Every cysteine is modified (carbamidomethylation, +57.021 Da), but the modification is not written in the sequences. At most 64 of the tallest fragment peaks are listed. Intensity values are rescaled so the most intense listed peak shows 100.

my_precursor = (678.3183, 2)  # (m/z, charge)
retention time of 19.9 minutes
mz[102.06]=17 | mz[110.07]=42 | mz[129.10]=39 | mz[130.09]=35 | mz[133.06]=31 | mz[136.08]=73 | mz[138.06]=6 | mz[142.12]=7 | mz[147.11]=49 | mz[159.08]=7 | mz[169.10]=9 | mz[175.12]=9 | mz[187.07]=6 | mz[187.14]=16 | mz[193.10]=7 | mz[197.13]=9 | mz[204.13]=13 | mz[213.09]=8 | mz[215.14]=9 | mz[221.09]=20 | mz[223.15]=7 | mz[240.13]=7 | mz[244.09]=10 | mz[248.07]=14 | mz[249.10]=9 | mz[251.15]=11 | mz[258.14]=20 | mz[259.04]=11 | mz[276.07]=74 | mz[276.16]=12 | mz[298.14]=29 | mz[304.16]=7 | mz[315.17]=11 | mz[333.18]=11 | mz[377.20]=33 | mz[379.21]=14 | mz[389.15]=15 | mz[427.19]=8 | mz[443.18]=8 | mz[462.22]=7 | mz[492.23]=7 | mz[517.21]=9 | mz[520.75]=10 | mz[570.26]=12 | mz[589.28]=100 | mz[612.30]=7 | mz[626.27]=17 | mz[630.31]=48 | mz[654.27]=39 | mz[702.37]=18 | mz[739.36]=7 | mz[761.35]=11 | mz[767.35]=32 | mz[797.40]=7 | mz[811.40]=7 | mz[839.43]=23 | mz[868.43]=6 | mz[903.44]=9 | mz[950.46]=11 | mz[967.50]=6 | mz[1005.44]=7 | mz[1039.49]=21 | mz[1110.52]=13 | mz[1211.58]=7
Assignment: DCIQHIPDTEK
Conf.: high
Elemental formula: C56H90N16O21S
Bonds covered: 9 of 10
Order taken from the database: D1-C2
Annotation:
| m/z | ion |
|---|---|
| 147.11 | y1 +K |
| 276.16 | y2 +E |
| 377.20 | y3 +T |
| 492.23 | y4 +D |
| 589.28 | y5 +P |
| 702.37 | y6 +I |
| 839.43 | y7 +H |
| 276.07 | b2 +DC |
| 389.15 | b3 +I |
| 517.21 | b4 +Q |
| 654.27 | b5 +H |
| 767.35 | b6 +I |
| 129.10 | y1-18 |
| 130.09 | y1-17 |
| 258.14 | y2-18 |
| 950.46 | y8-17 |
| 612.30 | y10-17^2+ |
| 248.07 | a2 |
| 626.27 | a5 |
| 739.36 | a6 |
| 213.09 | PD internal |
| 223.15 | HI-28 internal |
| 251.15 | HI internal |
| 379.21 | IQH internal |
| 443.18 | PDTE internal |
| 102.06 | imm E |
| 110.07 | imm H |
Likely co-fragmented peptide: ITTSGSYNTAGNANLHEER, 3+, precursor 678.99. Ions: y1 175.12, b2 215.14, y2 304.16, y4 570.26, y6 797.40, y7 868.43, y9 1039.49, y10 1110.52, y11 1211.58

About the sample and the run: Enzyme: trypsin. Which fragmentation method? HCD.